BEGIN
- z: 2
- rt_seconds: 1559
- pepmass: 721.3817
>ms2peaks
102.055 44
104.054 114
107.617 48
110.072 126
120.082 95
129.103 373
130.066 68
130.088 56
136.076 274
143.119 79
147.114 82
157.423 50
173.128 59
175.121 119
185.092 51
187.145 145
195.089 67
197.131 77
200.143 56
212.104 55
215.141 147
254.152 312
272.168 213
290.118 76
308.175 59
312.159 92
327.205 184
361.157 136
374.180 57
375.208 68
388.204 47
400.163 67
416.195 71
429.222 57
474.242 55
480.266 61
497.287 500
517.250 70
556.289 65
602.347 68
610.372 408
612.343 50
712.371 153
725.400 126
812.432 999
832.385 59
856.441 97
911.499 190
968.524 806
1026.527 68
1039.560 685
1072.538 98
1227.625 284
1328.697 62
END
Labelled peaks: y1+ +R at 175.121, y5+ at 497.287, y6+ +L at 610.372, y7+ +D at 725.400, y8+ +S at 812.432, y9+ +V at 911.499, y10+ +G at 968.524, y11+ +A at 1039.560, y13+ +GM at 1227.625, b2+ +LT at 215.141, b5+ +GMA at 474.242, b2-H2O+ at 197.131, b3-H2O+ at 254.152, a2+ at 187.145, prec-H2O++ at 712.371, int(TGM) at 290.118, int(TGMA) at 361.157, Imm-M at 104.054
What it could be:
1. LTGMAGVSDLPGAPR | 99%
Modified residues: none; Elemental formula: C61H104N18O20S; Calculated monoisotopic mass: 1440.7395 Da; Error: +6.5 ppm; Backbone bonds with an ion: 9 of 14; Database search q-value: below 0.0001; Neutral mass: 1440.749 Da; Order not shown by the fragments: L1-T2, G3-M4, P11-P14

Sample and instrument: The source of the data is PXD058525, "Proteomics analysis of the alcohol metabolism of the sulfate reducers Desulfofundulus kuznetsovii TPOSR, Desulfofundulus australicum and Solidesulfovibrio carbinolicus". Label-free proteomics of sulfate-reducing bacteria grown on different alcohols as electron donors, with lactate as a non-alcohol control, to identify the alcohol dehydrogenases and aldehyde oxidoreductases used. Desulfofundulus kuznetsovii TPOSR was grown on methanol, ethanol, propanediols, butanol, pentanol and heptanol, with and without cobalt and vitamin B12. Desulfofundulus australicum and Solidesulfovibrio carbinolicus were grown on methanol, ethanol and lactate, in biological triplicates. The protease here was trypsin. These are HCD spectra acquired on Orbitrap Exploris 480.